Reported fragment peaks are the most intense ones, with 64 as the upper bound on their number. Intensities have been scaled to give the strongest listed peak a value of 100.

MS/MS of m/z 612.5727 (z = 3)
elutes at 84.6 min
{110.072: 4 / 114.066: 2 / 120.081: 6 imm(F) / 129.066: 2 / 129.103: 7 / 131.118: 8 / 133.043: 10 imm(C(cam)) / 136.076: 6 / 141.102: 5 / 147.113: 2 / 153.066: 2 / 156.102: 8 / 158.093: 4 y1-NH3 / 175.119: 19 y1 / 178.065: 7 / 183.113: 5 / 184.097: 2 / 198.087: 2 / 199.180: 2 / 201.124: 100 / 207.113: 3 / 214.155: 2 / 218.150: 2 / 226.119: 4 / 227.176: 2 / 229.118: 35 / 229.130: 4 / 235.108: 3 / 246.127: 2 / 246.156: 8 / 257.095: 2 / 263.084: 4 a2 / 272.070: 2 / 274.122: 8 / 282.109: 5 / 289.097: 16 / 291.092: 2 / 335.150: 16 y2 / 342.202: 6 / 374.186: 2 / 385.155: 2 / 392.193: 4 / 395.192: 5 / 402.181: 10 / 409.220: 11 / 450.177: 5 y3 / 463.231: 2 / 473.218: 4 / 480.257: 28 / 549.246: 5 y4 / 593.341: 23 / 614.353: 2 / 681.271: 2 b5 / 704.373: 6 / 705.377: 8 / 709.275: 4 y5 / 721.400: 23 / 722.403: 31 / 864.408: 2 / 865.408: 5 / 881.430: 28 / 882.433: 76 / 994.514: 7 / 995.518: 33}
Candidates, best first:
- C(pyrocam)FDKFC(cam)ANTC(cam)VDC(cam)R: very weak, 35%
- another sequence or form: moderate, 65%

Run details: Sample species: Mus musculus. Sample details: strain: C57BL/6J; material: isolated lung alveolar type 2 cells; genotype: Sftpc I73T knock-in (I73T/CreERT). Digestion of the proteins employed trypsin. The mass spectrometer used was Q Exactive HF, with HCD as the fragmentation method.